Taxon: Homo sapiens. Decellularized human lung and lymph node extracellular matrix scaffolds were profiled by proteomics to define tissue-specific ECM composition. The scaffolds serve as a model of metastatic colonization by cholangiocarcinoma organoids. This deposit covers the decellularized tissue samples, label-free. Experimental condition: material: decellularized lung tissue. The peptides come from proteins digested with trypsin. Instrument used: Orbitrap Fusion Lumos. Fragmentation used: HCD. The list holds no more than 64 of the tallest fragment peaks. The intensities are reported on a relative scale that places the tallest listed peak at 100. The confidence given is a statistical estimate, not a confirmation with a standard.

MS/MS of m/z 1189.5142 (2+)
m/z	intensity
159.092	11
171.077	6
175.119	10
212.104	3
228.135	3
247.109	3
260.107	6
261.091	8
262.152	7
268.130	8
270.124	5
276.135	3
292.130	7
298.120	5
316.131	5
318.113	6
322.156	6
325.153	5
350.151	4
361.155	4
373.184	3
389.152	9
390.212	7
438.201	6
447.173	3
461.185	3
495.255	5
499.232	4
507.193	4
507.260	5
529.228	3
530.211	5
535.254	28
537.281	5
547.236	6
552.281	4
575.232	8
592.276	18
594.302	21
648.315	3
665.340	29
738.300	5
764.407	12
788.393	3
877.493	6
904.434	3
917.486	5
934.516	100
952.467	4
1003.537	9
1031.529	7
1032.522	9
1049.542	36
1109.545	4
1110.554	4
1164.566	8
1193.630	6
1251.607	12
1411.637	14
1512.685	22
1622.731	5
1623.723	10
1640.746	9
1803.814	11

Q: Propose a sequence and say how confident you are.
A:
- AGMEWYQTC(cam)SN(deam)N(deam)GLVAGFQSR - confident

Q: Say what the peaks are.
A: y1 at 175.119 | y2 at 262.152 | y3 at 390.212 | y4 at 537.281 | y5 at 594.302 | y6 at 665.340 | y7 at 764.407 | y8 at 877.493 | y9 at 934.516 | y10 at 1049.542 | y11 at 1164.566 | y12 at 1251.607 | y13 at 1411.637 | y14 at 1512.685 | y15 at 1640.746 | y16 at 1803.814 | b3 at 260.107 | b4 at 389.152 | b5 at 575.232 | b6 at 738.300 | y3-NH3 at 373.184 | y6-NH3 at 648.315 | y9-NH3 at 917.486 | y10-H2O at 1031.529 | y10-NH3 at 1032.522 | y15-H2O at 1622.731 | y15-NH3 at 1623.723 | a4 at 361.155 | a5 at 547.236 | internal VAG at 228.135 | internal ME at 261.091 | internal FQ at 276.135 | internal YQ at 292.130 | internal EW-H2O at 298.120 | internal EW at 316.131 | internal GME at 318.113 | internal WY-CO at 322.156 | internal WY at 350.151 | internal MEW at 447.173 | immonium W at 159.092

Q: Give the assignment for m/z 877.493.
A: m/z 877.493 is due to y8, that is, the last 8 residues (LVAGFQSR), charge 1+.